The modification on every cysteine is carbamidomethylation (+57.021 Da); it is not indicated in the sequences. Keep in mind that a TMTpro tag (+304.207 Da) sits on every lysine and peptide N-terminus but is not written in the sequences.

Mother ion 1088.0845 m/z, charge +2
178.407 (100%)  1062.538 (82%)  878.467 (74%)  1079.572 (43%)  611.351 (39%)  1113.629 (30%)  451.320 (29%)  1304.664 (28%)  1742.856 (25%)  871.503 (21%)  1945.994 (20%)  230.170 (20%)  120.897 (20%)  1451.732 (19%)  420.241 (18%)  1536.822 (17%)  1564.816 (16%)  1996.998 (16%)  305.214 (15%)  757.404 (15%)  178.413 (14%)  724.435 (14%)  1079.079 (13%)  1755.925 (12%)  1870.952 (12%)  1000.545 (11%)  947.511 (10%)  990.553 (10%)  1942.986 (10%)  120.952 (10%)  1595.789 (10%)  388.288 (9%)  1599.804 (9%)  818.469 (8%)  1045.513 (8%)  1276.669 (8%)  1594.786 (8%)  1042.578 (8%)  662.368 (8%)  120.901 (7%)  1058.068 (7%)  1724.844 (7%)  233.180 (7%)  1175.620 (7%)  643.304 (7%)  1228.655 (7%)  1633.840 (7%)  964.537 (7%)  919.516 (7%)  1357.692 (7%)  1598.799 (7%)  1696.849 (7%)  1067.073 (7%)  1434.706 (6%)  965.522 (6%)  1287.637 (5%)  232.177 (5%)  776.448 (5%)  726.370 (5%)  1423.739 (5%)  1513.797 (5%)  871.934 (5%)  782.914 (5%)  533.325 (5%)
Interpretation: DIEREDIEFICK (0.99)
Modifications: only the fixed ones
Formula: C83[13C]14H157N19[15N]4O30S
Monoisotopic mass: 2174.1539 Da
Bond coverage: 11 of 11
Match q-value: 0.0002
Organism: Homo sapiens
Observed mass: 2174.154 Da
Order not fixed by the main ion series: none
Assignments: b6 = 1062.538 | y11^2 = 878.467 | prec-NH3^2 = 1079.572 | y2 = 611.351 | y6 = 1113.629 | y1 = 451.320 | b8 = 1304.664 | y4 = 871.503 | b9 = 1451.732 | b1 = 420.241 | a10 = 1536.822 | b10 = 1564.816 | cleaved tag = 305.214 | y9^2 = 757.404 | y3 = 724.435 | prec-H2O^2 = 1079.079 | y11 = 1755.925 | y5 = 1000.545 | b5 = 947.511 | b4 = 818.469 | b6-NH3 = 1045.513 | a8 = 1276.669 | b3 = 662.368 | b11 = 1724.844 | b7 = 1175.620 | y7 = 1228.655 | a5 = 919.516 | y8 = 1357.692 | a11 = 1696.849 | b9-NH3 = 1434.706 | b8-NH3 = 1287.637 | b9^2 = 726.370 | a9 = 1423.739 | y9 = 1513.797 | b10^2 = 782.914 | b2 = 533.325

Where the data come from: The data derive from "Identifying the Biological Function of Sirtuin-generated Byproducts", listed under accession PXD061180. Source organism: Homo sapiens. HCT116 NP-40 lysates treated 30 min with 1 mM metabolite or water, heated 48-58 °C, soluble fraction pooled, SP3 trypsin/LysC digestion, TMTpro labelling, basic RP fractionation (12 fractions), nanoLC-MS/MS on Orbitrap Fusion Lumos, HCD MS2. Experimental condition: strain: HCT116; material: cell lysate; extract: soluble fraction after 48-58 °C heat gradient; multiplexed treatments: water control, O-acetyl-ADP-ribose, ADP-ribose, nicotinamide, NAD, AMP (1 mM each). Proteolysis was carried out with trypsin. Setup: Orbitrap Fusion Lumos, HCD.